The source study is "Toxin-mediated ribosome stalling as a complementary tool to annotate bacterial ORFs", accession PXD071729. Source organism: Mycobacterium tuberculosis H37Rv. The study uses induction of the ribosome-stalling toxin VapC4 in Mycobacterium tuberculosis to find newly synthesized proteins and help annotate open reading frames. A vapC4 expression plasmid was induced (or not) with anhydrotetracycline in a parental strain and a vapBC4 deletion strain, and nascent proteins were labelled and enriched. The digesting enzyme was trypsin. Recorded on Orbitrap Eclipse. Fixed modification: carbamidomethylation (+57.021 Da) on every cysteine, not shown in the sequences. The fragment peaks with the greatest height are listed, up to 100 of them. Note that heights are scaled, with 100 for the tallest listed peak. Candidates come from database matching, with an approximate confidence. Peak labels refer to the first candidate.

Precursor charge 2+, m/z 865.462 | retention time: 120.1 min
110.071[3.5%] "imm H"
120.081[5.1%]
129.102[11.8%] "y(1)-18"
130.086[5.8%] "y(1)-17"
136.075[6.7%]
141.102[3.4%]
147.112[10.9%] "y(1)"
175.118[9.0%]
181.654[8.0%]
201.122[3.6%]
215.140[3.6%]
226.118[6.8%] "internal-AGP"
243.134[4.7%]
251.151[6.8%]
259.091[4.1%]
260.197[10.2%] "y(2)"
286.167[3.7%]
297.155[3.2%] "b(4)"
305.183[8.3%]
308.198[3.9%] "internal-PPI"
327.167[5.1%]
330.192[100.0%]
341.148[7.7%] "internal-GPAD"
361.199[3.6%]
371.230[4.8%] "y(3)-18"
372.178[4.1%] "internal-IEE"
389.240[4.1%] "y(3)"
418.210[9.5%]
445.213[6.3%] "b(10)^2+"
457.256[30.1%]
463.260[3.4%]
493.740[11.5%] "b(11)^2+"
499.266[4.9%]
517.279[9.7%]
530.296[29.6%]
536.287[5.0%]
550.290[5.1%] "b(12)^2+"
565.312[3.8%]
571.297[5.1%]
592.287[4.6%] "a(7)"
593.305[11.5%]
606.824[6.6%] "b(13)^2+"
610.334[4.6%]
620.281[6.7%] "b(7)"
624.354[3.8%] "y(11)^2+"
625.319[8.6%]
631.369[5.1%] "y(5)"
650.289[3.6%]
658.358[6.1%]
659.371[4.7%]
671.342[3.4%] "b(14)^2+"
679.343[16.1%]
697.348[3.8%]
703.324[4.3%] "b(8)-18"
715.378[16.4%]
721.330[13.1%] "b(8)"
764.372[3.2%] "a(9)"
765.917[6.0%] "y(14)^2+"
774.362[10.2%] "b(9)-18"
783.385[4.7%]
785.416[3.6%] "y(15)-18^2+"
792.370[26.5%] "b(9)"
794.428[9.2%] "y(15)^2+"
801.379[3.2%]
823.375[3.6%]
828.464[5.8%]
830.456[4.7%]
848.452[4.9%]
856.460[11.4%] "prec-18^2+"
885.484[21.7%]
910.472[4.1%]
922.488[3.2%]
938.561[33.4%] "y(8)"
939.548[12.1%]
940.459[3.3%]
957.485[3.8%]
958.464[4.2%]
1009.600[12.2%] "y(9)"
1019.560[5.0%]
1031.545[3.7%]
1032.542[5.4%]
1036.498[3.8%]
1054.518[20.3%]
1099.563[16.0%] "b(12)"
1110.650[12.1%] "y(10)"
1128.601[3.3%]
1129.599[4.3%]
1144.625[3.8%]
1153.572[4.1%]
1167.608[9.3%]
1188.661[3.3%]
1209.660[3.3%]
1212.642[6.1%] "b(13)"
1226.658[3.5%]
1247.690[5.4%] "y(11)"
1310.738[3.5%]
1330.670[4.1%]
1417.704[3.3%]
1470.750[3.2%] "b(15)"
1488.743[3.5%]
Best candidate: AAGPADHTAPPIIEELK
Assignment confidence: 0.99
Other contenders: none
Formula: C77H124N20O25 | Matched intensity: 37% | Cleavages seen: 14 of 16 | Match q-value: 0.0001 | Protein's organism: Mycobacterium tuberculosis | Neutral mass: 1728.909 Da | Order not shown by the fragments: A5-D6